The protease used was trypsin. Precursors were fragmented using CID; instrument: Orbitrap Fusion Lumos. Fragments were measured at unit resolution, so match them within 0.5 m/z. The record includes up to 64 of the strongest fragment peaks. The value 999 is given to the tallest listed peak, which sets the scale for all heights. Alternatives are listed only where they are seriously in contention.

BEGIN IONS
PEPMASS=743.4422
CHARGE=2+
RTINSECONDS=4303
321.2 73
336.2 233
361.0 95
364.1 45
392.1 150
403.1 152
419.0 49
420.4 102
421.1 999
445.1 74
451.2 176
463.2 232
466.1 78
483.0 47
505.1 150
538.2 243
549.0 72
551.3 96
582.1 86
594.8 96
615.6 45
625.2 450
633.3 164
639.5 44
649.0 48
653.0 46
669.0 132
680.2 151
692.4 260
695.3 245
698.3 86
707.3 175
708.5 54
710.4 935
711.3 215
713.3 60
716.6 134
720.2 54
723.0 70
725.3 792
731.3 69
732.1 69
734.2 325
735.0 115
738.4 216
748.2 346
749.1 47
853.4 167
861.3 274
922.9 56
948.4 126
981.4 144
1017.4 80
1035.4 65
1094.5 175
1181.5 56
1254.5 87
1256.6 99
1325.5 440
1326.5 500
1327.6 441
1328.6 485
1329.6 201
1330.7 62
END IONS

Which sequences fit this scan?
(tmtpro)-SLQDISSK(tmtpro) (99%)

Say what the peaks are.
- 625.2: y3
- 748.2: b4
- 734.2: prec-H2O^2
- 861.3: b5
- 538.2: y2
- 738.4: y4
- 451.2: y1
- 1094.5: y7
- 853.4: y5
- 633.3: b3
- 392.1: b1
- 505.1: b2
- 981.4: y6
- 948.4: b6
- 1017.4: b7-H2O
- 731.3: b4-NH3
- 1035.4: b7
- 749.1: b4 isotope
- 364.1: a1

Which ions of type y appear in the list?
y1, y2, y3, y4, y5, y6 and y7.

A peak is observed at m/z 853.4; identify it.
m/z 853.4, ion y5, the last 5 residues (DISSK), charge 1+.